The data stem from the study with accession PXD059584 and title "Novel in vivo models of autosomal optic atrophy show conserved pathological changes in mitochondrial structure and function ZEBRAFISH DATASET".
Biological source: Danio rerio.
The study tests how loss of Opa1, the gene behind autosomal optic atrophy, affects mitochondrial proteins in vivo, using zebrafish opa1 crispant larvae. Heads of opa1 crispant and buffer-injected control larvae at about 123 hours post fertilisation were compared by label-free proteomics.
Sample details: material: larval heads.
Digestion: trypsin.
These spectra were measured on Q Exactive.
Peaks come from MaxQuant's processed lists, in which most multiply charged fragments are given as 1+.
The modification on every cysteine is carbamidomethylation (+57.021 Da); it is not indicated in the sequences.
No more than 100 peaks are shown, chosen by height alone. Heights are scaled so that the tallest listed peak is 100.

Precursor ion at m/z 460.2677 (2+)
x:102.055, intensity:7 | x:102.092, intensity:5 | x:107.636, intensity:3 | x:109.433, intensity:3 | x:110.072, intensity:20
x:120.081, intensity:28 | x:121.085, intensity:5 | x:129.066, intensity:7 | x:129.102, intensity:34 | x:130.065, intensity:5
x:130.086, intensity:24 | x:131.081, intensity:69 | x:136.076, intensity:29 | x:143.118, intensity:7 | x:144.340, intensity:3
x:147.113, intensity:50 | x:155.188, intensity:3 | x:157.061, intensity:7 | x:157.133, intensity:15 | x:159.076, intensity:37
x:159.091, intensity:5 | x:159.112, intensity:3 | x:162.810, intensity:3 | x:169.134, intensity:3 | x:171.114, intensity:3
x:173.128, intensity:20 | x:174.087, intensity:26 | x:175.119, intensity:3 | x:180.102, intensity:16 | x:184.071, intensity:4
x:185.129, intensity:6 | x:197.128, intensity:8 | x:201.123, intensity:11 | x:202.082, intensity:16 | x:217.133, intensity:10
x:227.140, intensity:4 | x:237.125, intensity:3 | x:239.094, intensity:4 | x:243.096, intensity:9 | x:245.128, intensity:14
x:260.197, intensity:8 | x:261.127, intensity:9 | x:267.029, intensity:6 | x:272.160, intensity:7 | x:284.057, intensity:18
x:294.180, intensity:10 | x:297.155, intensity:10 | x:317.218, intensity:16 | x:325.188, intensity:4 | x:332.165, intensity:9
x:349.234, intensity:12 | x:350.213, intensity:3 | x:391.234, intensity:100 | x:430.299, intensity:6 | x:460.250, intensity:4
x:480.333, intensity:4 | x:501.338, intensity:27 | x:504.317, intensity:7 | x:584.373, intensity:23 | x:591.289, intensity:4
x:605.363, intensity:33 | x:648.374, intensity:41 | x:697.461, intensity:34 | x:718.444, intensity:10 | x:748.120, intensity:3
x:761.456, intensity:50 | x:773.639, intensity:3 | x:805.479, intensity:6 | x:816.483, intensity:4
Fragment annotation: 129.102 [y1-H2O+] | 130.086 [y1-NH3+] | 131.081 [a2+] | 147.113 [y1+] | 159.076 [b2+] | 260.197 [y2+] | 272.160 [b3+] | 317.218 [y3+] | 332.165 [int(ALM[Oxidation])] | 430.299 [y4+] | 501.338 [y5+] | 584.373 [y6-CH4SO+] | 648.374 [y6+] | 697.461 [y7-CH4SO+] | 761.456 [y7+]
Top hit: SALM[Oxidation]ALGLK
Est. probability: 99%
Other contenders: nothing close
Mods: oxidation on M4
Molecular formula: C40H74N10O12S
Monoisotopic mass: 918.5208 Da
Precursor mass error: +0.0 ppm
Share of listed intensity explained: 43%
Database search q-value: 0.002
Taxon: Danio rerio
Residues whose order the peaks leave open: S1-A2